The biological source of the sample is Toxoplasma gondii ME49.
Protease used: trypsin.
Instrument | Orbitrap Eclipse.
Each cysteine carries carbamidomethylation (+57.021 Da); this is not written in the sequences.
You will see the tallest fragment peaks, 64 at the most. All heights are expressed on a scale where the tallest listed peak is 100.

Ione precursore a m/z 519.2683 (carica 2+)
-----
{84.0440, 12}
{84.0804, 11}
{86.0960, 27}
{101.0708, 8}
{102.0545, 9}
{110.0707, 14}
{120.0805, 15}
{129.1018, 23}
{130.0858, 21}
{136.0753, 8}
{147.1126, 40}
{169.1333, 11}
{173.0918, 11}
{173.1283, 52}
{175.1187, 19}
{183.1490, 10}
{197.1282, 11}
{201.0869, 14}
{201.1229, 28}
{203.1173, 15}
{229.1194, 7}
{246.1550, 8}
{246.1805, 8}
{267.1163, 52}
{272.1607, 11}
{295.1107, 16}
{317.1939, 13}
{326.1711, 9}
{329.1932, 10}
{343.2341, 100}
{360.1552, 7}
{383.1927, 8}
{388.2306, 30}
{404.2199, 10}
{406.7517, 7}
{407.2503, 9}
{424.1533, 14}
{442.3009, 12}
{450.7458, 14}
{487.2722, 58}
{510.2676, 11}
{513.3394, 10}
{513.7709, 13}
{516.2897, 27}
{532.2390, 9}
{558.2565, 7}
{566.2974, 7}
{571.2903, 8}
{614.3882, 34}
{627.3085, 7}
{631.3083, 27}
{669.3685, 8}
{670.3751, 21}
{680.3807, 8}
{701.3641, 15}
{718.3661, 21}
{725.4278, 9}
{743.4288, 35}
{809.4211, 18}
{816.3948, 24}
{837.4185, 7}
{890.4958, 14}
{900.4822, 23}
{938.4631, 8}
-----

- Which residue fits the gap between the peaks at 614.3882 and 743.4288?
  The observed gap, 129.0406, agrees with the residue mass of glutamate (E), 129.0426.

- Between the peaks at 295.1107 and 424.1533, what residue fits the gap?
  With a residue mass of 129.0426, glutamate (E) matches the gap of 129.0426.

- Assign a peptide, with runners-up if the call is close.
  M[Oxidation]FETAVPVK - 0.90

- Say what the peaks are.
  m/z 147.1126: y1+
m/z 246.1805: y2+
m/z 343.2341: y3+
m/z 442.3009: y4+
m/z 513.3394: y5+
m/z 614.3882: y6+
m/z 743.4288: y7+
m/z 890.4958: y8+
m/z 295.1107: b2+
m/z 424.1533: b3+
m/z 129.1018: y1-H2O+
m/z 130.0858: y1-NH3+
m/z 360.1552: b3-CH4SO+
m/z 532.2390: b5-CH4SO+
m/z 631.3083: b6-CH4SO+
m/z 267.1163: a2+
m/z 487.2722: precursor-CH4SO++
m/z 510.2676: precursor-H2O++
m/z 84.0440: immonium E-H2O
m/z 84.0804: immonium K-NH3
m/z 102.0545: immonium E
m/z 120.0805: immonium F
Likely co-fragmented peptide: SLAEEPLDGQQAAAR (3+, m/z 519.27): y1+ 175.1187, b2+ 201.1229, y2+ 246.1550, b3+ 272.1607, y3+ 317.1939, y4+ 388.2306, y5+ 516.2897, y7+ 701.3641, y8+ 816.3948